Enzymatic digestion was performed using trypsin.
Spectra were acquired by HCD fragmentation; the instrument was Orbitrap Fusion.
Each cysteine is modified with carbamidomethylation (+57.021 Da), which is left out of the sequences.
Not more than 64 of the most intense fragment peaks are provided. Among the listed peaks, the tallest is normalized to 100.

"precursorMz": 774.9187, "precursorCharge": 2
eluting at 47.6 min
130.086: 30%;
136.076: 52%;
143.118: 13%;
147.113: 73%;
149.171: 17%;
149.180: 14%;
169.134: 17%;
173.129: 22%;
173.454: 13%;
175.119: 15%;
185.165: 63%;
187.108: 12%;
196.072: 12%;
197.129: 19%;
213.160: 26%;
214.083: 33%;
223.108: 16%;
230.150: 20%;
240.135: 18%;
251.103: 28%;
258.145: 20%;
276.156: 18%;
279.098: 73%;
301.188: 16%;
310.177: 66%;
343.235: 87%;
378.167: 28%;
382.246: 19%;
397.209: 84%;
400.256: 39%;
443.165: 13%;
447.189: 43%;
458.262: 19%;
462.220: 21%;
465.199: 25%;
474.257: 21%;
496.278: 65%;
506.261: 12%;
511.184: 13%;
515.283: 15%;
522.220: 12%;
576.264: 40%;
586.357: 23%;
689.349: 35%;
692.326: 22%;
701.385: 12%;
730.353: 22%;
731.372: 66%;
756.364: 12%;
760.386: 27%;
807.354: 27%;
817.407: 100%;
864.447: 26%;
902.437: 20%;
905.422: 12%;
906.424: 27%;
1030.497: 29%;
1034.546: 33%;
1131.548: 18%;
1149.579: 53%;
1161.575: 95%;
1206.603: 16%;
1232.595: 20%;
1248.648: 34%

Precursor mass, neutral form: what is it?
Neutral mass = 2 × (m/z − 1.00728) = 1547.823 Da.

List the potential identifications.
1. ATKVDGIYDKDPVK [99%]

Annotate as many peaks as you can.
  130.086 y1-NH3
  136.076 Y immonium
  147.113 y1
  301.188 b3
  343.235 y3
  382.246 b4-H2O
  400.256 b4
  458.262 y4
  515.283 b5
  522.220 int YDKD
  586.357 y5
  701.385 y6
  864.447 y7
  1034.546 y9
  1149.579 y10
  1206.603 b11
  1248.648 y11

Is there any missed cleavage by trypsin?
2 altogether: after K3 and K10.